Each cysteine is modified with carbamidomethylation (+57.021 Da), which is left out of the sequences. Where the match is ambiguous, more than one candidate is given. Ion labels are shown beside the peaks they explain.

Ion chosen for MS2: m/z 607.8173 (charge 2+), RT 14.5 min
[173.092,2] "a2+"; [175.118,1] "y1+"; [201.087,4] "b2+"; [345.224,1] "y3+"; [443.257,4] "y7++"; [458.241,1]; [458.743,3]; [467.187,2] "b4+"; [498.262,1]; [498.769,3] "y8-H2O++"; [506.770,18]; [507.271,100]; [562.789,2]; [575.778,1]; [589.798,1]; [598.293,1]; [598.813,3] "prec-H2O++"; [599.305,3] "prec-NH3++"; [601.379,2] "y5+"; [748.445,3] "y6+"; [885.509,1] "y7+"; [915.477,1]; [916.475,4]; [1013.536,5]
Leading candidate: AEEHFQKGLR
Probability correct: 0.99
Mods: none
Elemental formula: C53H83N17O16
Monoisotopic mass: 1213.6204 Da
Error: -0.3 ppm
Matched intensity: 18%
Bond coverage: 6 of 9
Measured neutral mass: 1213.620 Da
Residues whose order the peaks leave open: A1-E2, Q6-K7, G8-L9

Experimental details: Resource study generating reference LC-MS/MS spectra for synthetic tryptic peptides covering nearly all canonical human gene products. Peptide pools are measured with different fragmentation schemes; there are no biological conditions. The sample: run type: standard. MS/MS fragmentation: HCD. Origin: chemical peptide synthesis.